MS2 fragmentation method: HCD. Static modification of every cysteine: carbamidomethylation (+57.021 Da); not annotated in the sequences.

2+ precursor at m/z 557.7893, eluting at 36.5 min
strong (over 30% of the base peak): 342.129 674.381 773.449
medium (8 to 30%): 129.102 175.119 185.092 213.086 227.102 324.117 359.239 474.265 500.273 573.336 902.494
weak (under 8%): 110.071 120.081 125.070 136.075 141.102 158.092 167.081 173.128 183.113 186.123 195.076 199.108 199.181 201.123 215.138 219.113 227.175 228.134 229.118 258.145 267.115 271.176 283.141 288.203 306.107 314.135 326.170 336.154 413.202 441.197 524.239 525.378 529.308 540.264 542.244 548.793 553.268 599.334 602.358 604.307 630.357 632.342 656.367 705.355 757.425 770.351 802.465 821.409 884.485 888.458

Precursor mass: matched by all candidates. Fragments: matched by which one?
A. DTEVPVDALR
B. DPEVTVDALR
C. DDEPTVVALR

B
Matches among the b and y ions: 7 for A, 13 for B and 4 for C.

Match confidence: firm
Labelled peaks: y1-17 (158.09), internal VT-28 (173.13), y1 (175.12), internal VT-18 (183.11), a2 (185.09), b2-18 (195.08), internal PE-28 (199.11), internal VT (201.12), b2 (213.09), internal PE (227.10), internal EV (229.12), y2-17 (271.18), y2 (288.20), a3 (314.14), b3-18 (324.12), internal PEV (326.17), b3 (342.13), y3 (359.24), a4 (413.20), b4 (441.20), y4 (474.27), y9(2+) (500.27), b5 (542.24), y5 (573.34), y6-18 (656.37), y6 (674.38), y7 (773.45), y8-18 (884.49), y8 (902.49)